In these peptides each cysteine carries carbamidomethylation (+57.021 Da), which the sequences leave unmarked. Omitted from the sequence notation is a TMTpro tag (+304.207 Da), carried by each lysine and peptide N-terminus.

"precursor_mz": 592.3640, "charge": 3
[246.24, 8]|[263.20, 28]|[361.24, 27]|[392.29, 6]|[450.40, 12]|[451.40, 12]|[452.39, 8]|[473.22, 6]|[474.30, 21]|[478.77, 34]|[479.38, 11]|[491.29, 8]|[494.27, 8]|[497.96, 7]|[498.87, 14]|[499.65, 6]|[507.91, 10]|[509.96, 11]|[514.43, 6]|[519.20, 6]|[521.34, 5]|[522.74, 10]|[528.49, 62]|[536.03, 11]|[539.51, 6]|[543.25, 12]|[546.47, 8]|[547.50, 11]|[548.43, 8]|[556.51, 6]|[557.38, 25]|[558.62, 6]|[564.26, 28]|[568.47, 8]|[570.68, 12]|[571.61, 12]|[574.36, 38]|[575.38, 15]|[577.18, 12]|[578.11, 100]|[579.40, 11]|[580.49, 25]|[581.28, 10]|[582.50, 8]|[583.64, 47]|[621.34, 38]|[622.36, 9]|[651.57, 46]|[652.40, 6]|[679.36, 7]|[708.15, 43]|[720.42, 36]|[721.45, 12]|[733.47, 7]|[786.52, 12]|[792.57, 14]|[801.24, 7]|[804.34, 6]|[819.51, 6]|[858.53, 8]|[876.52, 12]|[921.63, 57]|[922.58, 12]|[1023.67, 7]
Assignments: 246.24 [y2] | 361.24 [y3] | 474.30 [y4] | 478.77 [b7 2+] | 528.49 [b8 2+] | 578.11 [b9 2+] | 579.40 [y11 2+] | 621.34 [y5] | 622.36 [y5 isotope] | 651.57 [b10 2+] | 679.36 [y13 2+] | 708.15 [b11 2+] | 720.42 [y6] | 721.45 [y6 isotope] | 786.52 [b5] | 801.24 [b13 2+] | 819.51 [y7] | 876.52 [y8]
Likeliest peptide: LLSPALGVVFLN[+0.9840]AR, 85% / none of these, 15%
PTMs: deamidation on N12
Molecular formula: C77[13C]7H140N18[15N]2O21
Matched intensity: 45%
Cleavages seen: 11 of 13
From protein: Microtubule-associated protein 1S (Map1s, P0C5W1)
Residues: 322-335
Taxon: Rattus norvegicus
Measured neutral mass: 1774.070 Da
Order not shown by the fragments: L2-S3, P4-A5

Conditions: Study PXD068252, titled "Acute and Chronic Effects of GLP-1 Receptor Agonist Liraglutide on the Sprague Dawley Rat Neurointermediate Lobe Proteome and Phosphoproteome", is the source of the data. The sample material stems from Rattus norvegicus. Experimental condition: material: neurointermediate lobe of pituitary; strain: Sprague Dawley; fraction: 10. Cleavage enzyme: trypsin. MS2 spectra: CID, acquired on Orbitrap Fusion Lumos. Fragment m/z values are accurate only to about 0.5.